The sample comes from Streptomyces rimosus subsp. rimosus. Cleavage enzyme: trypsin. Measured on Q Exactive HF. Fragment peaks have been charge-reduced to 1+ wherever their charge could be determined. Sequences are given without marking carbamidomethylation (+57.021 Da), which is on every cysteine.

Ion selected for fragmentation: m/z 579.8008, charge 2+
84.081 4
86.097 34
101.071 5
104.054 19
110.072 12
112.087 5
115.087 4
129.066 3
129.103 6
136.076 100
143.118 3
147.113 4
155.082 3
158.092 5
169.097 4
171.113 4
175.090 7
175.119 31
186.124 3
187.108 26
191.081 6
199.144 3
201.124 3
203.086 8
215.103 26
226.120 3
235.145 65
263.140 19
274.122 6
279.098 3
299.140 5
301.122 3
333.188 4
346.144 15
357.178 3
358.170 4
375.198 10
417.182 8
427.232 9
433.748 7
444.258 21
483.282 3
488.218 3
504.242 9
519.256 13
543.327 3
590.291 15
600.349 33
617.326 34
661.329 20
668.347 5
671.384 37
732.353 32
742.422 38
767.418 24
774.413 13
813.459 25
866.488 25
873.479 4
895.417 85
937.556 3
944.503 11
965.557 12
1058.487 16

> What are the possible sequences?
DVMAAAGVPTAR
Chance of being right: 0.99
Other possibilities: none in contention

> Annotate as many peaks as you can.
internal-AG-CO 101.071, immonium M 104.054, immonium R-NH3 112.087, internal-AG 129.066, y1-NH3 158.092, internal-MA-CO 175.090, y1 175.119, a2 187.108, internal-MA 203.086, b2 215.103, internal-MAA 274.122, b3 346.144, b4 417.182, y4-NH3 427.232, y4 444.258, b5 488.218, y5 543.327, y6 600.349, y7 671.384, y8 742.422, y9 813.459, y10 944.503